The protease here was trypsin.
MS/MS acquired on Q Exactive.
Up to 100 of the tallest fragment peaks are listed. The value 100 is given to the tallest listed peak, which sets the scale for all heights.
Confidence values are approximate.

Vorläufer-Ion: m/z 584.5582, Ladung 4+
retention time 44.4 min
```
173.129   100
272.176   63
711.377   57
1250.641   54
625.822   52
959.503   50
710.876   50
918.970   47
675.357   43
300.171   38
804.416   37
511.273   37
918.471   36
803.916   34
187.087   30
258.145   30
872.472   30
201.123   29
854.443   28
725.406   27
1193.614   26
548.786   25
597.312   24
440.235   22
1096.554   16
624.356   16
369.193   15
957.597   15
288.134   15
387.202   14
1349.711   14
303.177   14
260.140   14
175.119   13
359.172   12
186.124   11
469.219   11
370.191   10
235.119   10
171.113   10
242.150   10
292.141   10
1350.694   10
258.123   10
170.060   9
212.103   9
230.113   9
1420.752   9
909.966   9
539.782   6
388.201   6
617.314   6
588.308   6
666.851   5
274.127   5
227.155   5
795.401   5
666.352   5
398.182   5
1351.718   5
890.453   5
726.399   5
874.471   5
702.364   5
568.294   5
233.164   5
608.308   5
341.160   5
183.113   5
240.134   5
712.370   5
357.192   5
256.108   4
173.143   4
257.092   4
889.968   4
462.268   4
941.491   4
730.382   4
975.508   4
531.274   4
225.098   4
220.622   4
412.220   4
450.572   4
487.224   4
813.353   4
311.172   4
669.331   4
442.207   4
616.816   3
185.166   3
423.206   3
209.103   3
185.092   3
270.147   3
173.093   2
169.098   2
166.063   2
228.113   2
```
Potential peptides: unknown
Neutral mass: 2334.204 Da